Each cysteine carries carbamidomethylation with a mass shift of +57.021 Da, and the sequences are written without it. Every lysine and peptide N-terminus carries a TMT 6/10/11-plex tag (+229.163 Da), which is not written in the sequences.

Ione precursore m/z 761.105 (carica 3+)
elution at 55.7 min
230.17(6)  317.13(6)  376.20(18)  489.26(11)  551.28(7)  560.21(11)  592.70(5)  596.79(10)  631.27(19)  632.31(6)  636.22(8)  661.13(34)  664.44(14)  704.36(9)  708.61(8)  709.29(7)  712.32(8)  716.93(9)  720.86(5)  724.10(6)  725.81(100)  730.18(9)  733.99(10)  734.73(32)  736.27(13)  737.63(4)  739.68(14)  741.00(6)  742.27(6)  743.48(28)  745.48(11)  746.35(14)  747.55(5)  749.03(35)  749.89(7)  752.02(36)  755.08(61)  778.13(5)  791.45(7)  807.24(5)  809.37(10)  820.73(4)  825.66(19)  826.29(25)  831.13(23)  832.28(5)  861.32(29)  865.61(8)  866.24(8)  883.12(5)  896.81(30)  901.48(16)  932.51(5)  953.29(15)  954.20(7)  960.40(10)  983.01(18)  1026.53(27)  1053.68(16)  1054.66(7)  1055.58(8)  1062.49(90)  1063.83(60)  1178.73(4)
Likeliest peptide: SYALNGKEEAEAALK, near certain, 99%
Modifications: only the fixed ones
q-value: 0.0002
Observed mass: 2280.293 Da
Identified fragments:
  725.81 b9++
  755.08 p-H2O+++
  661.13 b8++
  896.81 b13++
  861.32 b12++
  743.48 y10-H2O++ or y5-NH3
  826.29 b11++
  631.27 y4
  983.01 y14++
  376.20 y1
  901.48 y13++
  953.29 b14++
  664.44 b4
  560.21 y3
  489.26 y2
  809.37 y11++
  596.79 b7++
  960.40 y7
  716.93 b9-H2O++
  866.24 y12++
  551.28 b3
  742.27 y5-H2O
  724.10 y9++
  632.31 y4 M+1
  317.13 b1

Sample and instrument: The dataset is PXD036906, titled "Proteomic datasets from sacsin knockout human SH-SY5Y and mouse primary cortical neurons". The biological source of the sample is Mus musculus. Protein digestion was performed with trypsin. The peptide ions were fragmented by CID. Fragment masses are of low resolution, good to about 0.5 m/z.